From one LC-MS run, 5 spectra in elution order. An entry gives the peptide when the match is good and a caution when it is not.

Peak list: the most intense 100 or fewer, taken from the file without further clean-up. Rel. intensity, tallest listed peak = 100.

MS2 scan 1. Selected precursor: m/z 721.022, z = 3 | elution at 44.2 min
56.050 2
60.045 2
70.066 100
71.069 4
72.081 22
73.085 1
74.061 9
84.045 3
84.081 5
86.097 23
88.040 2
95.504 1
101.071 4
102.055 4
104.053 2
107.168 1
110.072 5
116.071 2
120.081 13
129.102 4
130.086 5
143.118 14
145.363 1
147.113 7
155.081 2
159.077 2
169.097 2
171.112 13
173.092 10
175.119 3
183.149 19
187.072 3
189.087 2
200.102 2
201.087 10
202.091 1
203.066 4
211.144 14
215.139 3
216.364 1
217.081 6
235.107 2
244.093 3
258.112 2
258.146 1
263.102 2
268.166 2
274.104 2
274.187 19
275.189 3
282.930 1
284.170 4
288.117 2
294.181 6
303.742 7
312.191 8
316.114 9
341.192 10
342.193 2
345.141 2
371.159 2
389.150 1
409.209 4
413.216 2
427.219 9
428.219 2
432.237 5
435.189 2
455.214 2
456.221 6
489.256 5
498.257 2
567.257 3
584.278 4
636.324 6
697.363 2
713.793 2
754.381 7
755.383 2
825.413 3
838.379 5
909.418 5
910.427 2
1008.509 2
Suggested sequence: RFQGFSDAPLTDAGIQDGHK with an M+1 precursor
Confidence: 0.99
Elemental formula: C94H142N28O31
Peak assignments: y1 147.113, y1²⁺ 74.061, y2 284.170, y3 341.192, y4 456.221, y5 584.278, y6 697.363, y7 754.381, y8 825.413, y8²⁺ 413.216, b3 432.237, b4 489.256, b5 636.324, b7 838.379, b8 909.418, b8²⁺ 455.214, y1-H2O 129.102, y1-NH3 130.086, y5-NH3 567.257, internal GI-CO 143.118, internal DA-CO 159.077, internal AP 169.097, internal GI 171.112, internal PL-CO 183.149, internal DA 187.072, internal TD-CO 189.087, internal SD 203.066, internal PL 211.144, internal LT 215.139, internal TD 217.081, internal FS 235.107, internal QD 244.093, internal SDA 274.104, internal TDA 288.117, internal PLT-H2O 294.181, internal PLT 312.191, internal TDAG 345.141, internal PLTD 427.219, internal PLTDA 498.257, imm(S) 60.045, imm(P) 70.066, imm(Q-NH3) 84.045, imm(K-NH3) 84.081, imm(L/I) 86.097, imm(D) 88.040, imm(Q) 101.071, imm(H) 110.072, imm(F) 120.081, imm(P)+i 71.069, y3+i 342.193, internal PLTD+i 428.219, y7+i 755.383, b8+i 910.427

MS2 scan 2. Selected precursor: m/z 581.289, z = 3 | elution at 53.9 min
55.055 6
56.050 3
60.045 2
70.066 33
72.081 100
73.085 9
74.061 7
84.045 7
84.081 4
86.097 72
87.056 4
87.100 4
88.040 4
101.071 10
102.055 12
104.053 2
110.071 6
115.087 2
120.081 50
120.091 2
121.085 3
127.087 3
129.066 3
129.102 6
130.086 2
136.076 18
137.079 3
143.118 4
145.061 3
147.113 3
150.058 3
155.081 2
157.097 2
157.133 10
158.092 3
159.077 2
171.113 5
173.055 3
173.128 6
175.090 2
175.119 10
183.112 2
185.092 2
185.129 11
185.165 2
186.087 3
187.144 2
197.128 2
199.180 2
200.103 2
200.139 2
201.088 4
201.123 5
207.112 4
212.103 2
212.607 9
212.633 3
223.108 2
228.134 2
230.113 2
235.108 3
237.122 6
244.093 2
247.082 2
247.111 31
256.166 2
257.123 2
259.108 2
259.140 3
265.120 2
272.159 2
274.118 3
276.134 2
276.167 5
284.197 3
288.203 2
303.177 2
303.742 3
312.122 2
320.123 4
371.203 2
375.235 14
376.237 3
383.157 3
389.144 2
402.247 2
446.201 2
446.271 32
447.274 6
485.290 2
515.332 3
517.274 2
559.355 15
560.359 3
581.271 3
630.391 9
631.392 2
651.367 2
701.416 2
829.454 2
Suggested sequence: DGFSFQTGSGGAALAVTR
Confidence: 0.90
Elemental formula: C75H116N22O26
Peak assignments: y1 175.119, y2 276.167, y3 375.235, y4 446.271, y5 559.355, y6 630.391, b2 173.055, b3 320.123, y1-NH3 158.092, y2-NH3 259.140, b4-H2O 389.144, a1 88.040, a2 145.061, internal GA 129.066, internal AV-CO 143.118, internal AL-CO 157.133, internal TG 159.077, internal AV 171.113, internal VT-CO 173.128, internal VT-H2O 183.112, internal AL 185.129, internal GGA 186.087, internal GAA 200.103, internal VT 201.123, internal FS-CO 207.112, internal QT-H2O 212.103, internal QT 230.113, internal FS 235.108, internal AAL 256.166, internal GGAA 257.123, internal AVT 272.159, internal FQ 276.134, internal LAV 284.197, imm(S) 60.045, imm(V) 72.081, imm(T) 74.061, imm(Q-NH3) 84.045, imm(L/I) 86.097, imm(Q) 101.071, imm(F) 120.081, imm(V)+i 73.085, imm(L/I)+i 87.100, imm(F)+i 121.085, y3+i 376.237, y4+i 447.274, y5+i 560.359, y6+i 631.392

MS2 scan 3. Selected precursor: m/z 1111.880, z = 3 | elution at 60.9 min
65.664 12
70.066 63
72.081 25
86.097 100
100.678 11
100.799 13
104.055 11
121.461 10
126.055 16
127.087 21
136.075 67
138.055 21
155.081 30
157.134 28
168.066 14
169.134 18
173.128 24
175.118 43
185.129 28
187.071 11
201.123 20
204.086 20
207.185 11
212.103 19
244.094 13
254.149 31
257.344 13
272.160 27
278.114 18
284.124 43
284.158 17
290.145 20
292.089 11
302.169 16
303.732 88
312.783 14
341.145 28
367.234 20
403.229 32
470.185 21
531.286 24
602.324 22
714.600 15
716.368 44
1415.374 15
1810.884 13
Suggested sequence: ALSIWATEHSVATAYGPGEGELNYVNAQLDR with an M+1 precursor
Confidence: 0.90
Elemental formula: C147H222N40O49
Peak assignments: y1 175.118, y2 290.145, y3 403.229, y4 531.286, y5 602.324, y6 716.368, b2 185.129, b3 272.160, b3-H2O 254.149, b4-H2O 367.234, a2 157.134, internal GP-CO 127.087, internal GP 155.081, internal LS-CO 173.128, internal GE 187.071, internal LS 201.123, internal GPG 212.103, internal GEG 244.094, internal NY 278.114, internal PGE 284.124, internal GPGE 341.145, internal PGEGE 470.185, imm(P) 70.066, imm(V) 72.081, imm(L/I) 86.097, imm(Y) 136.075

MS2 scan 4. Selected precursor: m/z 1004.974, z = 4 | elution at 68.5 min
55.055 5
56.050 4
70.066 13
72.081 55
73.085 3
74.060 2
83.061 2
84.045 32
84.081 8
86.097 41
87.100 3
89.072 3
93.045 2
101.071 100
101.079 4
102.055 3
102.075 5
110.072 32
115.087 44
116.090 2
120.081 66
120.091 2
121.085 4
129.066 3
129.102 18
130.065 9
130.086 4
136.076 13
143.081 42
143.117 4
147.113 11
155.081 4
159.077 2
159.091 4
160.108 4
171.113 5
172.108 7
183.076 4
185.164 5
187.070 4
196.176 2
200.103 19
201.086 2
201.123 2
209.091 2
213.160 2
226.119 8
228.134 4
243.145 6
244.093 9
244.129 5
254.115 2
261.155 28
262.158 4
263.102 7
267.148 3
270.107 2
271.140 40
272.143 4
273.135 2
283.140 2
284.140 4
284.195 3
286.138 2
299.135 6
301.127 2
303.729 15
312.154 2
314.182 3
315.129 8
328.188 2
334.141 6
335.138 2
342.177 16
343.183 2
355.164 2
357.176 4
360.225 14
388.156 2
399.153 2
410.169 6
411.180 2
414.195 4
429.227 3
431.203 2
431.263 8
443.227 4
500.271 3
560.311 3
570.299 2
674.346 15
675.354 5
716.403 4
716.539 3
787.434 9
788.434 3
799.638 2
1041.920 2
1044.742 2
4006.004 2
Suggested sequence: AAQATDIVLHDNYTGDESYHYPWFFDAVINEAVNK with an M+3 precursor
Confidence: 0.85
Also possible: another sequence or form - 0.15
Elemental formula: C183H257N45O58
Peak assignments: y1 147.113, y1²⁺ 74.060, y2 261.155, y3 360.225, y4 431.263, y5 560.311, y6 674.346, y7 787.434, b2 143.081, b3 271.140, b4 342.177, b5 443.227, y1-H2O 129.102, y1-NH3 130.086, y2-NH3 244.129, b3-NH3 254.115, a2 115.087, a3 243.145, a4 314.182, internal AV-CO 143.117, internal TG 159.077, internal AV 171.113, internal AQ-CO 172.108, internal EA-H2O 183.076, internal IV-CO 185.164, internal DA 187.070, internal AQ 200.103, internal EA 201.086, internal IV 213.160, internal IN 228.134, internal NE 244.093, internal FD 263.102, internal YH-CO 273.135, internal PW 284.140, internal AVI 284.195, internal DAV 286.138, internal YH 301.127, internal NEA 315.129, internal DIV 328.188, internal FDA 334.141, internal INE 357.176, internal FFD 410.169, imm(P) 70.066, imm(V) 72.081, imm(E-H2O) 84.045, imm(K-NH3) 84.081, imm(L/I) 86.097, imm(Q) 101.071, imm(E) 102.055, imm(H) 110.072, imm(F) 120.081, imm(Y) 136.076, imm(W) 159.091, imm(V)+i 73.085, imm(L/I)+i 87.100, imm(Q)+i 102.075, a2+i 116.090, imm(F)+i 121.085, y2+i 262.158, b3+i 272.143, b4+i 343.183, y6+i 675.354, y7+i 788.434

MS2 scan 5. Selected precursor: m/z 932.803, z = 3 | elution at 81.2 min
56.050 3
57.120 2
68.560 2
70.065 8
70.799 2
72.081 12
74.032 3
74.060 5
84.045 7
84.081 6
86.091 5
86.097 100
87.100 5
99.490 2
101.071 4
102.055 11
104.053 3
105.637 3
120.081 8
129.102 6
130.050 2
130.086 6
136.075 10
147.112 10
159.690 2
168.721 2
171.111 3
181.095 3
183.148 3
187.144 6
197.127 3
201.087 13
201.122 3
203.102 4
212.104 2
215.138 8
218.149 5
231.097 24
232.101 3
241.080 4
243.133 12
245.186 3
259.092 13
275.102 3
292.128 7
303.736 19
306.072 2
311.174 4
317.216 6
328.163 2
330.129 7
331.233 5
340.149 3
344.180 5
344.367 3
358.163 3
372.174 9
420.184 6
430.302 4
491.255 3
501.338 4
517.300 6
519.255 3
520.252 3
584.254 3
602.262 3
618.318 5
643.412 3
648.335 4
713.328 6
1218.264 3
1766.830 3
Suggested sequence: YQQVVNDLLEAEELLGDAEM[Oxidation]GELAK with an M+3 precursor
Confidence: 0.70
Also possible: YQQVVN[Deamidated]DLLEAEELLGDAEM[Oxidation]GELAK with an M+2 precursor - 0.05; another sequence or form - 0.25
Peak assignments under the best match: y1 147.112, y1²⁺ 74.060, y2 218.149, y3 331.233, y5 517.300, b2 292.128, b3 420.184, b4 519.255, b5 618.318, y1-H2O 129.102, y1-NH3 130.086, y2-NH3 201.122, b2-NH3 275.102, internal LG 171.111, internal EA 201.087, internal LE-CO 215.138, internal EE-CO 231.097, internal EE-H2O 241.080, internal LE 243.133, internal EE 259.092, internal EAE 330.129, internal EEL 372.174, imm(V) 72.081, imm(E-H2O) 84.045, imm(K-NH3) 84.081, imm(L/I) 86.097, imm(Q) 101.071, imm(E) 102.055, imm(M) 104.053, imm(Y) 136.075, imm(L/I)+i 87.100, internal EE-CO+i 232.101

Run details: Biological source: Fructobacillus tropaeoli. Recorded for this sample: strain: CRL 2034; material: cell-free extract; medium: MRSf; time: 24 h growth; extract: size-exclusion chromatography selenium peak fraction, trypsin digest. Peptides were produced with trypsin as the protease. Instrument: Q Exactive HF; fragmentation: HCD.